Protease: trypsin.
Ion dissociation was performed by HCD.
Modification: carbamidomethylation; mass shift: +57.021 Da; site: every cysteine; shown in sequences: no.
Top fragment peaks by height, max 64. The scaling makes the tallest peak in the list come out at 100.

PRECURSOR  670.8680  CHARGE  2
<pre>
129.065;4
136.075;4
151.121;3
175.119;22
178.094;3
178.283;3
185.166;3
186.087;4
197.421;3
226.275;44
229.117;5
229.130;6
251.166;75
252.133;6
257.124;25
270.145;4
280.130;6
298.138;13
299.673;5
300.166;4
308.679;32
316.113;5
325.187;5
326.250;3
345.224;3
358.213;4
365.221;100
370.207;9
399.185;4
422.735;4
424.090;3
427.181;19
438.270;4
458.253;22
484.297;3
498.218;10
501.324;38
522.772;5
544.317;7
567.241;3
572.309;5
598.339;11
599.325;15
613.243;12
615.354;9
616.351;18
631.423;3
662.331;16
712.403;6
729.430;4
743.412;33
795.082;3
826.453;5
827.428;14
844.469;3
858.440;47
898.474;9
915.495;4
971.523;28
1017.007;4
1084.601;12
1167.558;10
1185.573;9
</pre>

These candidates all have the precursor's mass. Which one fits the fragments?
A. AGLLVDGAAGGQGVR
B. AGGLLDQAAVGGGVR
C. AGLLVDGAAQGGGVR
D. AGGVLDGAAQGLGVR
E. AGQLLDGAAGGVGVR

Choose E, AGQLLDGAAGGVGVR. For the b and y ions, the match counts are 2 for A, 5 for B, 2 for C, 4 for D and 10 for E.

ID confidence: near certain
Fragment annotation: 858.440: y10; 743.412: y9; 971.523: y11; 257.124: b3; 175.119: y1; 1084.601: y12; 615.354: y7; 370.207: b4; 544.317: y6; 229.130: a3; 129.065: b2; 186.087: AGG internal